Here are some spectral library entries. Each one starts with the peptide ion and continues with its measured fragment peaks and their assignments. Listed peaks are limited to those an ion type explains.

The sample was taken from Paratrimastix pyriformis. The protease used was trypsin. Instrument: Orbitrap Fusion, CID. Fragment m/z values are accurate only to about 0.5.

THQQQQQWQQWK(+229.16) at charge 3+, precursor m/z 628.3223
ion at 376.34, 706 (b6²⁺ or y1)
ion at 533.51, 323 (b8²⁺)
ion at 562.35, 994 (y2)
ion at 563.37, 268 (y2+i)
ion at 566.91, 134 (y6²⁺)
ion at 597.17, 808 (b9²⁺)
ion at 661.45, 999 (b10²⁺)
ion at 673.32, 130 (y3-NH3)
ion at 690.36, 683 (y3)
ion at 691.26, 248 (y3+i)
ion at 751.44, 235 (b6)
ion at 754.76, 618 (b11²⁺)
ion at 818.45, 240 (y4)
ion at 879.35, 395 (b7)
ion at 880.37, 213 (b7+i)
ion at 1004.57, 96 (y5)
ion at 1065.47, 168 (b8)
Confidence: 99%